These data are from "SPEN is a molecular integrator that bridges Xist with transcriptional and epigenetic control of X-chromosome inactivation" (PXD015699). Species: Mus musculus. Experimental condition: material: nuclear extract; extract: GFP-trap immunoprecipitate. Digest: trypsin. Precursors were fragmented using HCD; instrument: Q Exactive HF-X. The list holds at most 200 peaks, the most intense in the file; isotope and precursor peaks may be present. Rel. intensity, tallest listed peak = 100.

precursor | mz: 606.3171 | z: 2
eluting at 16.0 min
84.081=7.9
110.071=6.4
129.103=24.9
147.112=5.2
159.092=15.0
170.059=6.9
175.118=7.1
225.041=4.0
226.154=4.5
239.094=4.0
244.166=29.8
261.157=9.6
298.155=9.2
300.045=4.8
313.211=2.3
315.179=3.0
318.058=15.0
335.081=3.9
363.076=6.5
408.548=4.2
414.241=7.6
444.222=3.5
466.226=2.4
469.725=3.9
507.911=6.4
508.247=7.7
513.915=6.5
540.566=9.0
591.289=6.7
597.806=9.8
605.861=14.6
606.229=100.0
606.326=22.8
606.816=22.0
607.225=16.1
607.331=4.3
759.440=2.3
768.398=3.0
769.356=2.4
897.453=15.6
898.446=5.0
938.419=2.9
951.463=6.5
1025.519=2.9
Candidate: WKEVRHDNK - 98%
Modified residues: none | Theoretical neutral mass: 1210.6207 Da | Precursor mass error: -0.9 ppm | Matched intensity: 26% | Protein's organism: Mus musculus | Residues whose order the peaks leave open: W1-K2, V4-D7
Identified fragments:
- 84.08: imm K-NH3
- 110.07: imm H
- 129.10: y1-H2O
- 147.11: y1
- 159.09: imm W
- 261.16: y2
- 298.16: b2-NH3
- 315.18: b2
- 444.22: b3
- 597.81: precursor-NH3++
- 768.40: y6
- 897.45: y7
- 951.46: b7